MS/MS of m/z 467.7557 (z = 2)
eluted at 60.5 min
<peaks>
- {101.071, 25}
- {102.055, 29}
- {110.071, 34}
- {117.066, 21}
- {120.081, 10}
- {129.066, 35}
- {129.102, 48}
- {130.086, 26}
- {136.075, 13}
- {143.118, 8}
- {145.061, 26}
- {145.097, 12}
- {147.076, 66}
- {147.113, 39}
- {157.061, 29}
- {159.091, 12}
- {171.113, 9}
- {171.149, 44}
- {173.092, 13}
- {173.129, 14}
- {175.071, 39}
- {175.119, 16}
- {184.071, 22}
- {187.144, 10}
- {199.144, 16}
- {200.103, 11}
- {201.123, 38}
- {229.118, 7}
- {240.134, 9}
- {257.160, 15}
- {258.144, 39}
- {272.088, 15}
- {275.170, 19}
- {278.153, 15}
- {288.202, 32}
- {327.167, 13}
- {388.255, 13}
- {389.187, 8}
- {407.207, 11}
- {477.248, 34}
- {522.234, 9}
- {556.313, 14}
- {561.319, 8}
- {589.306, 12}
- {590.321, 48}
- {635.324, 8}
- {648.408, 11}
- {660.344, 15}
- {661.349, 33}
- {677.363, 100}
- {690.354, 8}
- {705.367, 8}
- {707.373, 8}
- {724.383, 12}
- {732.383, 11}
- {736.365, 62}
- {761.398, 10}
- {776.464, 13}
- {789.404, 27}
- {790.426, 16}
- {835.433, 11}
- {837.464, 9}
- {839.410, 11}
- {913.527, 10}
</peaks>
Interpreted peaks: 101.071 -> immonium Q | 117.066 -> a2 | 129.102 -> y1-H2O | 130.086 -> y1-NH3 | 145.061 -> b2 | 147.113 -> y1 | 240.134 -> b3-H2O | 258.144 -> b3 | 278.153 -> y2 | 327.167 -> b4-H2O | 389.187 -> y3-NH3 | 477.248 -> y4 | 677.363 -> y6
Proposed peptide: SGLSIAQMK, probability 0.99
Monoisotopic mass: 933.4954 Da
Error: +1.6 ppm
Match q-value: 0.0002
Probable co-eluting peptide: SSDPTHQFLIQK (3+, m/z 467.58): 175.071 -> b2 | 275.170 -> y2 | 388.255 -> y3 | 648.408 -> y5 | 776.464 -> y6 | 913.527 -> y7

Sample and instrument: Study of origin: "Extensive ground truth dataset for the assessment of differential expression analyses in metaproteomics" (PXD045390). The peptides result from digestion with trypsin. MS2 spectra: HCD, acquired on Orbitrap Exploris 480.